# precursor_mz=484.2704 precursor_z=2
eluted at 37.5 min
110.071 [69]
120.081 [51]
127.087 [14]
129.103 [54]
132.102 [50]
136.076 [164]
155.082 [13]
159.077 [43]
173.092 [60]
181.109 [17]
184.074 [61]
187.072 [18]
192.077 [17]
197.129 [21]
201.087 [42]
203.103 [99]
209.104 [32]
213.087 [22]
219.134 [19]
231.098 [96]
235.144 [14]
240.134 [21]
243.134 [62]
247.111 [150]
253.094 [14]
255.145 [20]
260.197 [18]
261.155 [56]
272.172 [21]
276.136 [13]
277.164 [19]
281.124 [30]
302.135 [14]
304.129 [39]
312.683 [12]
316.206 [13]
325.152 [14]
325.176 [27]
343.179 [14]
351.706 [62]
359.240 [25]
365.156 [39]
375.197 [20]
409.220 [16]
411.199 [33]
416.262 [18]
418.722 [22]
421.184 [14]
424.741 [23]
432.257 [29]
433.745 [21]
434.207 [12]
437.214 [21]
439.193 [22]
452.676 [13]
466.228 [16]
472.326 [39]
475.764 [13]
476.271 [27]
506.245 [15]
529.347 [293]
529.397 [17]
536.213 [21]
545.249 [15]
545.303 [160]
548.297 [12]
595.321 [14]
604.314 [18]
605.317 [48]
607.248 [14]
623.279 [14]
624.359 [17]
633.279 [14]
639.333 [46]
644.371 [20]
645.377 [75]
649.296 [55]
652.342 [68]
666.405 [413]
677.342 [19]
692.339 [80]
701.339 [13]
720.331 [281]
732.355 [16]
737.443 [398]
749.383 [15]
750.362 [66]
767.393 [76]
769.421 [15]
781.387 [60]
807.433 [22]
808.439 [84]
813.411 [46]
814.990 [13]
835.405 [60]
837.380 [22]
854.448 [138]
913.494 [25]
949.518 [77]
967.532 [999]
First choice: TEAHGLARL 99%
Modified residues: none
Theoretical neutral mass: 966.5247 Da
Intensity explained: 45%
Bonds covered: 7 of 8
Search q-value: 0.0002
Species: Homo sapiens
Precursor neutral mass: 966.526 Da
Peak labels: 110.07 (imm H), 132.10 (y1), 203.10 (a2), 213.09 (b2-18), 231.10 (b2), 302.14 (b3), 359.24 (y3), 411.20 (a4), 418.72 (b8^2), 421.18 (b4-18), 424.74 (y8-18^2), 433.75 (y8^2), 439.19 (b4), 472.33 (y4), 529.35 (y5), 666.41 (y6), 737.44 (y7), 967.53 (precursor)
Looks chimeric with: GEEGYGRSL (2+), giving 187.07 (b2), 219.13 (y2), 432.26 (y4), 595.32 (y5), 652.34 (y6), 781.39 (y7)

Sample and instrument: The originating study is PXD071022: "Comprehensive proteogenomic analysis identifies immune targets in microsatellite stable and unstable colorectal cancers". Sample origin: Homo sapiens. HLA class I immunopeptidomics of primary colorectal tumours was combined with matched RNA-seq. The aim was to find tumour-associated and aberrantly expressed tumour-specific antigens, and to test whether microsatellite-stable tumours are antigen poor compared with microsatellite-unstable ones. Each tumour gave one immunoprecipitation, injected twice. No digest: the peptides were measured without adding a protease. Run on Orbitrap Ascend.